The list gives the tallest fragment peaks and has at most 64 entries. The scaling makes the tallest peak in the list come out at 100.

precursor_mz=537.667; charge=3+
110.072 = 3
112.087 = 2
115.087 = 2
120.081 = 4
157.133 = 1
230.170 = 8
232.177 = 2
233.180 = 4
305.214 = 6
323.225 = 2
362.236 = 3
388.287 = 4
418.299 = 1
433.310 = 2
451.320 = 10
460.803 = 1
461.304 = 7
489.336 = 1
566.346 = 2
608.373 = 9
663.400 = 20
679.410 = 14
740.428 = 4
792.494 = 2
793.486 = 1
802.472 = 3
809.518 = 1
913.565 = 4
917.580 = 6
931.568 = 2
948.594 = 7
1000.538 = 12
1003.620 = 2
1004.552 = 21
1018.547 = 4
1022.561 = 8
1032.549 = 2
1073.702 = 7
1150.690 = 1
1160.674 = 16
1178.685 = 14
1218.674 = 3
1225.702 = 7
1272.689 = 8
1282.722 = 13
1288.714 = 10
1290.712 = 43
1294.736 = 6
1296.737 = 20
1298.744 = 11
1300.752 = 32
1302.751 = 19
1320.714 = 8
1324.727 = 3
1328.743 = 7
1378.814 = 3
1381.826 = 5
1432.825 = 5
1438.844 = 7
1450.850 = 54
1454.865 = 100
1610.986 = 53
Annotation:
ion	m/z
y1	451.320
y2	566.346
y3	663.400
y6	1003.620
y7	1150.690
b1	362.236
b2	461.304
b3	608.373
b4	679.410
b5	792.494
b6	948.594
b8	1160.674
y4-NH3	802.472
b6-NH3	931.568
a2	433.310
p	1610.986
immonium R-NH3	112.087
immonium F	120.081
whole tag	305.214
Proposed sequence: (+304.21)-GVFAIRPDK(+304.21)
Match confidence: 99%
Modified residues: a TMTpro tag on the N-terminus and a TMTpro tag on K9 | Chemical formula: C62[13C]14H125N15[15N]4O18 | Theoretical neutral mass: 1609.9801 Da | Matched intensity: 26% | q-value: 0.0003 | From protein: NADH-cytochrome b5 reductase (LOC103065095, A0A9F5N0A7) | Taxon: Python bivittatus | Precursor neutral mass: 1609.979 Da

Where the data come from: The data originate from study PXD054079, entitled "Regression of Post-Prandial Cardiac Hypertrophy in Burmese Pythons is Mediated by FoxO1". Sample source (organism): Python bivittatus. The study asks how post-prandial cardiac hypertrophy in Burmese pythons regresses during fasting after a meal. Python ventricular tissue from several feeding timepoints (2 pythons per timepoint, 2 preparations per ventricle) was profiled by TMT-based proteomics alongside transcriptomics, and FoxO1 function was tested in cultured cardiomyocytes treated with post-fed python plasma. The proteins underwent trypsin digestion. MS instrument: Q Exactive HF-X. Processing: isotope clusters collapsed and converted to charge 1; other peaks left as measured.